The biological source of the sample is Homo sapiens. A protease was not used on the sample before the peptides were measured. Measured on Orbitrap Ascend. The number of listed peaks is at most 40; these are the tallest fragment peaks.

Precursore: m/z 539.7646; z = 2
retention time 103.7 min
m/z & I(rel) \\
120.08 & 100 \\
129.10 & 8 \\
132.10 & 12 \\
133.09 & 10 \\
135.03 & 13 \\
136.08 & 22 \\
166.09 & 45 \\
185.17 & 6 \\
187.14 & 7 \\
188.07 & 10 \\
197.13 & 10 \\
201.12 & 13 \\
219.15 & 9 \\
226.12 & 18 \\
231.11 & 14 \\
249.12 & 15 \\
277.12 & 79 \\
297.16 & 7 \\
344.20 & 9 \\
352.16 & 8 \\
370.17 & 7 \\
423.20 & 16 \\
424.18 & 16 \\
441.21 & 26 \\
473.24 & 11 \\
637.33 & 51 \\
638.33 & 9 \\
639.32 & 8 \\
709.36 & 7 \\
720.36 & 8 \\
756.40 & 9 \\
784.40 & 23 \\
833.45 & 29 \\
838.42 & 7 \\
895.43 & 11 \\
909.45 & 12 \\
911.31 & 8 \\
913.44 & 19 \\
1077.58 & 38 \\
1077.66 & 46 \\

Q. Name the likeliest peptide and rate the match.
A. SGPQAPVFEF, 0.99

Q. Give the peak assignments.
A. 166.09 y1; 638.33 y5; 709.36 y6; 370.17 b4; 441.21 b5; 637.33 b7; 784.40 b8; 913.44 b9; 277.12 y2-H2O; 352.16 b4-H2O; 423.20 b5-H2O; 424.18 b5-NH3; 895.43 b9-H2O; 756.40 a8; 197.13 internal-PV; 226.12 internal-PQ; 297.16 internal-PQA; 344.20 internal-PVF; 473.24 internal-PVFE; 120.08 immonium F

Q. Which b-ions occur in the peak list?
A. b4, b5, b7, b8 and b9.

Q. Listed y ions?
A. y1, y5 and y6.

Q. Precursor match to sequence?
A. The calculated m/z is 539.7638, so the error is +1.4 ppm.

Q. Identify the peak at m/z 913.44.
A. That peak, m/z 913.44, is b9: the first 9 residues (SGPQAPVFE), charge 1+.